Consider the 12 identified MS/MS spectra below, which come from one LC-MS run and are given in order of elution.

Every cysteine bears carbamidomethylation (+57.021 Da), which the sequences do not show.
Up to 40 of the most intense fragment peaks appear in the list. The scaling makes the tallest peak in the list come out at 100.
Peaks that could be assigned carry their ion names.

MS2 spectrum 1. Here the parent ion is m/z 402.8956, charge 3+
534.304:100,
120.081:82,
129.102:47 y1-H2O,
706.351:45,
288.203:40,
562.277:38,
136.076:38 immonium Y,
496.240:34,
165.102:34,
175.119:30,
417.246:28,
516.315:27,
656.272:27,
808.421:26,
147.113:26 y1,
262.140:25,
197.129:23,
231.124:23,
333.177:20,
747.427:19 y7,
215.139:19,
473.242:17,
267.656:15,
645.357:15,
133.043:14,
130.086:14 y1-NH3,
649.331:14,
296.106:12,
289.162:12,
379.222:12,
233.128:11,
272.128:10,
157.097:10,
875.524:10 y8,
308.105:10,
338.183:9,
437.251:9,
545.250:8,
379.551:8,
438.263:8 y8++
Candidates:
  APYKGEVTTLK [0.90]
Precursor error: -0.5 ppm; Intensity explained: 17%; Backbone bonds with an ion: 3 of 10; Residues the ladder does not order: A1-Y3, G5-L10
Looks chimeric with: VGDPVYR, 2+, precursor 403.21. Ions: 157.097 (b2); 175.119 (y1); 338.183 (y2); 437.251 (y3); 534.304 (y4); 649.331 (y5); 706.351 (y6)

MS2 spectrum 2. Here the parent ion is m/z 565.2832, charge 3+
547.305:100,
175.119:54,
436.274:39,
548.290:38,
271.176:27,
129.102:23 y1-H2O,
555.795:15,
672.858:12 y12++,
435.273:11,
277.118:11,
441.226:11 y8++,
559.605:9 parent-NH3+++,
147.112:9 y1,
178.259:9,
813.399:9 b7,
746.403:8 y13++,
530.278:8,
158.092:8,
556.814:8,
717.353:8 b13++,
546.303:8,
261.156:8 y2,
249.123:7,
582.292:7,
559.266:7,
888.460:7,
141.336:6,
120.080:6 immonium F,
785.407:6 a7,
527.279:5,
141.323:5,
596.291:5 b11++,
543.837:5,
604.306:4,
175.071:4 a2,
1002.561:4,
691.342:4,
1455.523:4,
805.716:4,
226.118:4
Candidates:
  DSFGIRHPSGHLENK [0.90]
Precursor error: -3.2 ppm; Intensity explained: 22%; Backbone bonds with an ion: 6 of 14; Residues the ladder does not order: D1-S2, G4-H7, P8-H11, L12-E13

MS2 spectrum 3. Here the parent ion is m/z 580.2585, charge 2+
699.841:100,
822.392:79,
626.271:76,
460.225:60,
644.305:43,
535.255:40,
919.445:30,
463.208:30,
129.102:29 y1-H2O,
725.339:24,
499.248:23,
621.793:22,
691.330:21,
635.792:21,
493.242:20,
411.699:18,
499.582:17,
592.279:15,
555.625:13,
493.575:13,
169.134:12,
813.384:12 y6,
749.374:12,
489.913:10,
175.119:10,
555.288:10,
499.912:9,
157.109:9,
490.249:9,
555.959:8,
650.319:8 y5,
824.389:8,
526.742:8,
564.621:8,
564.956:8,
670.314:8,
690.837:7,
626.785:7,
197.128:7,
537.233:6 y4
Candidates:
  MSQYLENM(ox)K [0.90]
Precursor error: -2.1 ppm; Intensity explained: 6%; Backbone bonds with an ion: 3 of 8; Residues the ladder does not order: M1-Q3, E6-K9
Looks chimeric with: RPMGQMRPDNSKPPVYGACR, 4+, precursor 580.03. Ions: 175.119 (y1); 463.208 (y4); 626.271 (y5); 725.339 (y6); 822.392 (y7); 919.445 (y8)

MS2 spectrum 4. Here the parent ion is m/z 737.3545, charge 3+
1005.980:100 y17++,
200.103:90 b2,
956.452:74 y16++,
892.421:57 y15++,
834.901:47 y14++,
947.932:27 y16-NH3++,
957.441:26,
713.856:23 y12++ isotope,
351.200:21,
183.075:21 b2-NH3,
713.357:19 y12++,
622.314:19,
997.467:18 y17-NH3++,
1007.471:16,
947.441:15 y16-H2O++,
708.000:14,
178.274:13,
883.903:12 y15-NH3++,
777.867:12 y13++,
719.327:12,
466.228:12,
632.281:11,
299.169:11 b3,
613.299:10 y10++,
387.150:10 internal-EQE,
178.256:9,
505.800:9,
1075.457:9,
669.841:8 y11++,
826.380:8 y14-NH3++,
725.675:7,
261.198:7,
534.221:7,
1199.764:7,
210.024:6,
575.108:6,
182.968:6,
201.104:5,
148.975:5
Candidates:
  AQVQDNESLSHLNREQEGR [0.90]
Precursor error: -2.5 ppm; Intensity explained: 71%; Backbone bonds with an ion: 8 of 18; Residues the ladder does not order: A1-Q2, S10-R19

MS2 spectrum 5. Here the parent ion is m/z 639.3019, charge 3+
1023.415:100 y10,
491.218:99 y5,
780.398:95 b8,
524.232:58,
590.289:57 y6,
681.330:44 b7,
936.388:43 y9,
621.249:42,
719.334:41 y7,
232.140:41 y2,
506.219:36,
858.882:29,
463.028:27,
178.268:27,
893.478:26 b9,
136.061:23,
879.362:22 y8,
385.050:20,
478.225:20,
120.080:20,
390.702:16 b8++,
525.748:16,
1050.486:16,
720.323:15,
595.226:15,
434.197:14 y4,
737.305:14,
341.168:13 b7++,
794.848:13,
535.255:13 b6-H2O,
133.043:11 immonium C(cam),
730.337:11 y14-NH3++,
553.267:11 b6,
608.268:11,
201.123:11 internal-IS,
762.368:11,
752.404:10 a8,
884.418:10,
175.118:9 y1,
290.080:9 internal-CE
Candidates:
  GGSHTIQVISGCEVGSDGR [0.99]
Precursor error: -0.8 ppm; Intensity explained: 62%; Backbone bonds with an ion: 12 of 18; Residues the ladder does not order: G1-I6, S16-D17

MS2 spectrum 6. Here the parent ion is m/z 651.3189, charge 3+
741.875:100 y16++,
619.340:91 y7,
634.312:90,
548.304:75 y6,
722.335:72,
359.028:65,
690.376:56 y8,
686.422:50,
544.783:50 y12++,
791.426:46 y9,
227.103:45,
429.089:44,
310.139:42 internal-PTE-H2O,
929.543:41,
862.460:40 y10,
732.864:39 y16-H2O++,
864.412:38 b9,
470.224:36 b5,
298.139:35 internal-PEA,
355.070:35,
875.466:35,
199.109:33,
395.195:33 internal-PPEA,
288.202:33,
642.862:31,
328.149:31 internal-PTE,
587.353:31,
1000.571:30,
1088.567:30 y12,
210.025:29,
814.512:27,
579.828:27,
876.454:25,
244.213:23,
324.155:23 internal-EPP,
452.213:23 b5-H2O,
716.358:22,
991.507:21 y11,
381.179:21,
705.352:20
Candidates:
  AAPTEPPEAPEATAAGGVTSK [0.90]
Precursor error: -9.5 ppm; Intensity explained: 49%; Backbone bonds with an ion: 8 of 20; Residues the ladder does not order: A1-E5, P6-A9, G16-K21

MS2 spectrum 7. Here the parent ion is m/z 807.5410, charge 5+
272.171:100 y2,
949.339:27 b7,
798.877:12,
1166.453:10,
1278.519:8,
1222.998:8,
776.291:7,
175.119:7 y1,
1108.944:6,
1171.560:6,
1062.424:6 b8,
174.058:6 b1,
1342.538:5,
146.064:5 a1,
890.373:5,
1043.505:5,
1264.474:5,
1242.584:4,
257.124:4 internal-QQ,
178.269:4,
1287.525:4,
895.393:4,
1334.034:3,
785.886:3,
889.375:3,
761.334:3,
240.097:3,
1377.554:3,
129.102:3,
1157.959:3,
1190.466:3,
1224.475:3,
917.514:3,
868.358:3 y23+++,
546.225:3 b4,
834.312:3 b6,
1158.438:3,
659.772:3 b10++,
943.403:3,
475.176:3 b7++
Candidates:
  (ac)-MEKDCQDIQQLDSEENDHQLSGDDEHGSHVQDPR [0.90]
Precursor error: -0.9 ppm; Intensity explained: 56%; Backbone bonds with an ion: 9 of 33; Residues the ladder does not order: E2-D4, C5-Q6, D12-D32

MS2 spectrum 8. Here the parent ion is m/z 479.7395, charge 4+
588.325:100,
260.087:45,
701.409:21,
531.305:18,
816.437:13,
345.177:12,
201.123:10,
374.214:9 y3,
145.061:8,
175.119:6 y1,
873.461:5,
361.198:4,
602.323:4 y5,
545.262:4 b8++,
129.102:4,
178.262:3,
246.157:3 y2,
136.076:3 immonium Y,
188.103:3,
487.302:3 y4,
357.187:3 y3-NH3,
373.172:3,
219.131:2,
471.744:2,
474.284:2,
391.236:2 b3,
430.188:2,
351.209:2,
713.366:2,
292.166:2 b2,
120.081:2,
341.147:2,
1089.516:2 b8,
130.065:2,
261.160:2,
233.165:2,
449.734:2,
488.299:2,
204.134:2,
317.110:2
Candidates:
  YKVPDHWYPQDLQAR [0.90]
Precursor error: -4.6 ppm; Intensity explained: 13%; Backbone bonds with an ion: 8 of 14; Residues the ladder does not order: Y1-K2, P4-Y8, P9-Q10

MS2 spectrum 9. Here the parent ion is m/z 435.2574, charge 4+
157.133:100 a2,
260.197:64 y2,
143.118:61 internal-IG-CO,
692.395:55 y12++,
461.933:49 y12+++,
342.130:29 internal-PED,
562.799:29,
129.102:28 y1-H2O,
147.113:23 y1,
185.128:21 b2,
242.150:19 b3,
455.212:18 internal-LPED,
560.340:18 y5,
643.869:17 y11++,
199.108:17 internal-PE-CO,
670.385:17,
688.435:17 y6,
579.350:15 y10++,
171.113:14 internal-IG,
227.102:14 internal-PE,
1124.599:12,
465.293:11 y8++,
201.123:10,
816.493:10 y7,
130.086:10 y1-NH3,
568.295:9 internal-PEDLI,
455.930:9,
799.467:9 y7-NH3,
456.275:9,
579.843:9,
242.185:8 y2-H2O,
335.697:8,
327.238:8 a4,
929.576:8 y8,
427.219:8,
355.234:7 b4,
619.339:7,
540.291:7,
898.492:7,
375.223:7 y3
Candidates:
  AIGLPEDLIQKGKDIK [0.99]
Precursor error: -1.8 ppm; Intensity explained: 84%; Backbone bonds with an ion: 12 of 15; Residues the ladder does not order: A1-I2, D7-L8, G12-K13

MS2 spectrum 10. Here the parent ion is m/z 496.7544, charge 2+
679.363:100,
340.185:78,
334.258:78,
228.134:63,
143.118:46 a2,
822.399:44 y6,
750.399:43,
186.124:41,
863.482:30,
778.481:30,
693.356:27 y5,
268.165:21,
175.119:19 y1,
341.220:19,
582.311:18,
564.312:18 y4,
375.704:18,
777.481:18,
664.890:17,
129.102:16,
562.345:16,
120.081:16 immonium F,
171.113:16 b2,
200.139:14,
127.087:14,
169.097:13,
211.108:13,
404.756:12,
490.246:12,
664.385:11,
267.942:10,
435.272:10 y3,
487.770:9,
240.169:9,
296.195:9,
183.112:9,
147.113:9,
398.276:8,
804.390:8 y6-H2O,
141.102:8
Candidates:
  GLEEEFLR [0.99]
Precursor error: -3.2 ppm; Intensity explained: 21%; Backbone bonds with an ion: 5 of 7; Residues the ladder does not order: G1-L2, F6-L7

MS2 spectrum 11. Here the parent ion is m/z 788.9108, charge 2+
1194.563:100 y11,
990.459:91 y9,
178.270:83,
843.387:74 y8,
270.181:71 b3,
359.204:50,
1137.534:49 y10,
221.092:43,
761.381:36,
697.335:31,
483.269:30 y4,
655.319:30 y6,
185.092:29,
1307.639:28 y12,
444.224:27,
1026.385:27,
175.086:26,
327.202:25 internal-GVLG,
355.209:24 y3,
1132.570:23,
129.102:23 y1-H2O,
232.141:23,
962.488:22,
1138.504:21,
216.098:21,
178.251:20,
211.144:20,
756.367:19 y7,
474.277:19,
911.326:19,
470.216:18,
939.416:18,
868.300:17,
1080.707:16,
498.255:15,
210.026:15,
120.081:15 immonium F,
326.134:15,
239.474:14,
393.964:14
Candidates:
  LGVLGFFSTGDQHAK [0.99]
Precursor error: +1.6 ppm; Intensity explained: 46%; Backbone bonds with an ion: 9 of 14; Residues the ladder does not order: L1-V3, G10-D11, H13-K15

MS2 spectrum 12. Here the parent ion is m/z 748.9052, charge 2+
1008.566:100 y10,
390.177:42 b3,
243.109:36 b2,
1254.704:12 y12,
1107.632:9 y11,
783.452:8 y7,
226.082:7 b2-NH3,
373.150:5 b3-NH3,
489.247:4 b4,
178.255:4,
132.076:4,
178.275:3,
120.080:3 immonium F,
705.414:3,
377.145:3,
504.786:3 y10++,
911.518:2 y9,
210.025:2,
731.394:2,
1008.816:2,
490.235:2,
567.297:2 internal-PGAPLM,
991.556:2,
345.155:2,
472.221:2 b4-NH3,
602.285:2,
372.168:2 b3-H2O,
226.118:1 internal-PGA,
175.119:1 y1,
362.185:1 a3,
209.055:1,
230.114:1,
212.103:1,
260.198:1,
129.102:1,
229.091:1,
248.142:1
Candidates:
  NQFVPGAPLMGPLR [0.90]
Precursor error: -0.7 ppm; Intensity explained: 86%; Backbone bonds with an ion: 6 of 13; Residues the ladder does not order: N1-Q2, G6-A7, P8-L13

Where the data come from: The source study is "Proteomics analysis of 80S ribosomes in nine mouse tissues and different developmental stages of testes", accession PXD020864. Organism of origin: Mus musculus. Sample conditions: material: liver; time: adult; extract: 80S ribosome (monosome) proteins. The protease here was trypsin. Fragment spectra were generated by HCD and measured on Orbitrap Fusion Lumos.